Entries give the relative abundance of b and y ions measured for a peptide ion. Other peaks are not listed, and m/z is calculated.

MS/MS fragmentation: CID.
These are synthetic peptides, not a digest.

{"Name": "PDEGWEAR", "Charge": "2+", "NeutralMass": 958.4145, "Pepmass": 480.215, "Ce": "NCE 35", "mz_array": [747.342,618.299,862.369,246.156,213.087,342.130,375.199,561.278,714.273,399.151,585.230,175.119,785.310], "intensity_array": [100.0,77.0,57.0,56.0,44.0,38.0,34.0,33.0,25.0,12.0,11.0,8.0,4.0], "assignment": ["y6+","y5+","y7+","y2+","b2+","b3+","y3+","y4+","b6+","b4+","b5+","y1+","b7+"]}

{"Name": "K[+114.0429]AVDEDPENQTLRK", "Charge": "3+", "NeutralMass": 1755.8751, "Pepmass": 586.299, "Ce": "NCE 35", "mz_array": [493.275,772.347,722.357,672.823,757.876,615.310,413.251,528.278,550.788,759.447,314.182,380.227,517.346,657.320,645.404,985.543,416.298,499.725,556.746,805.892,998.443], "intensity_array": [100.0,47.0,19.0,8.0,8.0,7.0,5.0,5.0,5.0,5.0,4.0,4.0,4.0,3.0,2.0,2.0,1.0,1.0,1.0,1.0,1.0], "assignment": ["y8++","b6+","y12++","y11++","y13++","y10++","b3+","b4+","y9++","y6+","b2+","y6++","y4+","b5+","y5+","y8+","y3+","b8++","b9++","b13++","b8+"]}

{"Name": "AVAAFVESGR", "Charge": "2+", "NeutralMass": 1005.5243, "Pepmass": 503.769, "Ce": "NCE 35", "mz_array": [694.352,836.426,547.283,448.215,460.255,559.324,765.389,418.717,313.187,242.150,319.172,688.366,171.113,775.398,232.140,347.680,468.251,175.119,832.420], "intensity_array": [100.0,94.0,87.0,62.0,60.0,46.0,39.0,38.0,37.0,28.0,28.0,22.0,20.0,15.0,12.0,5.0,3.0,2.0,2.0], "assignment": ["y6+","y8+","y5+","y4+","b5+","b6+","y7+","y8++","b4+","b3+","y3+","b7+","b2+","b8+","y2+","y6++","y9++","y1+","b9+"]}

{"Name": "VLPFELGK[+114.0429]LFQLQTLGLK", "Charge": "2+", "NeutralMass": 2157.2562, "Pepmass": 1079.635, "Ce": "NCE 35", "mz_array": [973.559,1047.620,1459.863,1160.704,900.551,772.493,998.567,1111.651,1572.947,531.350,1402.842,659.409,699.408,1258.719,1386.778,1499.862,1842.052,586.324,786.977,851.499,1030.101,1627.921,317.218,430.302,1701.990,756.429,1006.583,1946.111], "intensity_array": [100.0,25.0,19.0,18.0,15.0,9.0,9.0,7.0,7.0,6.0,6.0,5.0,5.0,4.0,4.0,4.0,4.0,3.0,3.0,3.0,3.0,3.0,2.0,2.0,2.0,1.0,1.0,1.0], "assignment": ["y16++","y9+","y12+","y10+","y8+","y7+","b8+","b9+","y13+","y5+","y11+","y6+","b6+","b10+","b11+","b12+","b15+","b5+","y13++","y14++","y17++","b13+","y3+","y4+","y14+","b7+","b17++","y16+"]}

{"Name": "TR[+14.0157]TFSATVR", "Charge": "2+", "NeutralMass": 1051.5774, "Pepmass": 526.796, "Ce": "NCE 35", "mz_array": [781.420,878.473,779.405,680.373,175.119,678.357,476.272,533.304,446.272,520.288,272.172,274.187,375.235,390.206,607.320,373.219,439.740,304.164,339.682,340.690,267.156], "intensity_array": [100.0,85.0,40.0,36.0,33.0,20.0,17.0,16.0,9.0,9.0,6.0,6.0,6.0,6.0,6.0,5.0,5.0,2.0,2.0,2.0,1.0], "assignment": ["y7+","b8+","b7+","y6+","y1+","b6+","y8++","y5+","y4+","b4+","b2+","y2+","y3+","b7++","b5+","b3+","b8++","b5++","b6++","y6++","y5++"]}

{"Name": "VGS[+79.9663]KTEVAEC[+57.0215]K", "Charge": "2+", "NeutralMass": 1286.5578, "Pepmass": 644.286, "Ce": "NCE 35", "mz_array": [307.143,507.223,836.382,606.292,781.349,482.742,981.429,566.241,735.334,964.477,418.695,852.386,436.186,682.281,452.190,553.238,594.752,324.096,571.233,1141.459], "intensity_array": [100.0,99.0,68.0,59.0,40.0,35.0,35.0,33.0,31.0,28.0,24.0,24.0,22.0,18.0,13.0,12.0,11.0,10.0,8.0,6.0], "assignment": ["y2+","y4+","y7+","y5+","b7+","y8++","b9+","y9++","y6+","y8+","y7++","b8+","y3+","b6+","b4+","b5+","y10++","b3+","b10++","b10+"]}

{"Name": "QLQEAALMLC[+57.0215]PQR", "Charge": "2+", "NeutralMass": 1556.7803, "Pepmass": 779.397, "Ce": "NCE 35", "mz_array": [560.261,998.534,400.230,804.385,673.345,1158.565,917.470,754.409,885.450,988.507,641.325,570.288,1188.586,1059.544,1316.645,499.251,715.368,658.826,1383.676,370.208], "intensity_array": [100.0,54.6,45.4,37.1,33.0,26.8,19.6,16.5,16.5,16.5,8.2,6.2,6.2,5.2,5.2,4.1,4.1,3.1,3.1,1.0], "assignment": ["y4+","b9+","y3+","y6+","y5+","b10+","y7+","b7+","b8+","y8+","b6+","b5+","y10+","y9+","y11+","b4+","y12++","y11++","b12+","b3+"]}

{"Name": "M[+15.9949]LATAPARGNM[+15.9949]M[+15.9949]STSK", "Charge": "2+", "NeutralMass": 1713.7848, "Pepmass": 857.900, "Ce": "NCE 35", "mz_array": [784.847,1211.551,828.440,727.840], "intensity_array": [100.0,100.0,66.7,33.3], "assignment": ["b15++","y11+","b8+","y14++"]}

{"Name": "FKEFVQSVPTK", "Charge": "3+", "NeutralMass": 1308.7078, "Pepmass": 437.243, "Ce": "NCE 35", "mz_array": [531.314,390.208,345.213,326.179,659.372,330.190,651.350,483.258,444.282,552.282,582.308,276.171,379.724,405.213,517.779,779.409,147.113,248.160,266.160,866.441,173.110], "intensity_array": [100.0,72.9,70.6,43.5,43.5,32.9,29.4,18.8,14.1,12.9,12.9,9.4,4.7,3.5,3.5,3.5,2.4,2.4,2.4,2.4,1.2], "assignment": ["y5+","b6++","y3+","b5++","y6+","y6++","b5+","b8++","y4+","b4+","b10++","b2+","y7++","b3+","y9++","b6+","y1+","y2+","y5++","b7+","y3++"]}

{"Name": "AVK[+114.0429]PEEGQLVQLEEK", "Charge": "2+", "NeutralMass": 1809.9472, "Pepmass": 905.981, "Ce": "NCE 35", "mz_array": [1398.711,820.928,413.251,1043.573,646.341,1165.621,768.389,518.282,745.409,858.493,1172.616,699.859,870.462,1066.553,1293.680,1406.764,1535.806,647.344,953.469,405.198,639.346,703.886,825.410,986.552,1301.658], "intensity_array": [100.0,58.0,38.0,9.0,7.0,7.0,5.0,4.0,4.0,4.0,4.0,3.0,3.0,3.0,3.0,3.0,3.0,2.0,2.0,1.0,1.0,1.0,1.0,1.0,1.0], "assignment": ["y12+","y13++","b3+","y9+","y5+","b10+","b6+","y4+","y6+","y7+","y10+","y12++","y14++","b9+","b11+","b12+","b13+","b11++","b8+","y3+","b5+","b12++","b7+","y8+","y11+"]}